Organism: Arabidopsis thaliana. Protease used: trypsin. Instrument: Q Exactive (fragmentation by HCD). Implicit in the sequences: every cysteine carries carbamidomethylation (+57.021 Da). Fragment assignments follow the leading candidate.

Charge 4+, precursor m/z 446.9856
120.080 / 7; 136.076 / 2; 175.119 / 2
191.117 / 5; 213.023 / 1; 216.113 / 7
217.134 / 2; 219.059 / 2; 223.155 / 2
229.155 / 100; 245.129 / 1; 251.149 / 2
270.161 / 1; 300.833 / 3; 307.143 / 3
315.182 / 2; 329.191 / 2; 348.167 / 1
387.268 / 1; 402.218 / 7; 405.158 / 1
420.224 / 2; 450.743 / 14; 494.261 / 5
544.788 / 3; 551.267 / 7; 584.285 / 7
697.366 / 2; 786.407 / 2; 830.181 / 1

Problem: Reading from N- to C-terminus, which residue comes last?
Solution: That is arginine (R).

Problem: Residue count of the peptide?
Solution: Peptide length = 17 residues.

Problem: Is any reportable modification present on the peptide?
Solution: No modifications to list.

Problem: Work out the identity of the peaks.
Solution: y9^2 at 450.743 | immonium F at 120.080 | b5 at 584.285 | y8^2 at 402.218 | y10^2 at 494.261 | y11^2 at 544.788 | y9^3 at 300.833 | b2 at 251.149 | y1 at 175.119 | y8-NH3 at 786.407 | y3 at 329.191 | a2 at 223.155 | b6 at 697.366 | b3-H2O at 348.167

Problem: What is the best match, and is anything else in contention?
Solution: HIDFALTSPFGGGRPGR
Match probability: 0.99
Also possible: -

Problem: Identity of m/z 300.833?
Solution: m/z 300.833 corresponds to y9^3, i.e. the last 9 residues (PFGGGRPGR), charge 3+.

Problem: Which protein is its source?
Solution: Small ribosomal subunit protein uS4z (RPS9B, Q9LXG1), residues 157 to 173.

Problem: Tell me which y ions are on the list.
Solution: y1, y3, y8, y9, y10 and y11.

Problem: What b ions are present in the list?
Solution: b2, b5 and b6.